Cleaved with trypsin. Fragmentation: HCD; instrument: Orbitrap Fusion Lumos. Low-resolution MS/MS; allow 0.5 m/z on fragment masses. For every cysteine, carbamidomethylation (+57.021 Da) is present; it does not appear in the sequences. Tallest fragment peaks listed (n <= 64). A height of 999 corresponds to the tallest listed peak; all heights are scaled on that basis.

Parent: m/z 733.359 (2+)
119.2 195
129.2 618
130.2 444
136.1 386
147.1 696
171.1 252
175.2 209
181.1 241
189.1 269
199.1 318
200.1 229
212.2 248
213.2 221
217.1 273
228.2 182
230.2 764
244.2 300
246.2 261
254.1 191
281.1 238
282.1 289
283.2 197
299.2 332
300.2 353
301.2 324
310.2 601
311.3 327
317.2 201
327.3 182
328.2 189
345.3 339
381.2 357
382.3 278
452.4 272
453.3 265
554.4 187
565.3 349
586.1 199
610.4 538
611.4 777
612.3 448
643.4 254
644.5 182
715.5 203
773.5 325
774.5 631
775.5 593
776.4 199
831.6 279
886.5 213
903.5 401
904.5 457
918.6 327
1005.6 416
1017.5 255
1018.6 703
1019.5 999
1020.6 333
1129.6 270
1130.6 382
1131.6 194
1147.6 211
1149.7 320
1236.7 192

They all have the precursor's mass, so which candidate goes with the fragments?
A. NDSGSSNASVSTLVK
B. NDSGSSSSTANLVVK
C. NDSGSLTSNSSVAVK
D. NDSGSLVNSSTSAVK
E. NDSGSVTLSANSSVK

B fits best. How many b and y ions match? 8 for A, 11 for B, 7 for C, 7 for D and 9 for E.

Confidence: 99%
Peaks accounted for:
m/z 230.2: b(2)
m/z 147.1: y(1)
m/z 129.2: y(1)-H2O
m/z 1005.6: y(10)
m/z 300.2: b(3)-NH3
m/z 345.3: y(3)
m/z 299.2: b(3)-H2O
m/z 918.6: y(9)
m/z 1149.7: y(12)
m/z 831.6: y(8)
m/z 246.2: y(2)
m/z 643.4: y(6)
m/z 212.2: b(2)-H2O
m/z 317.2: b(3)
m/z 1236.7: y(13)
m/z 328.2: y(3)-NH3
m/z 554.4: y(5)-H2O
m/z 228.2: y(2)-H2O
m/z 327.3: y(3)-H2O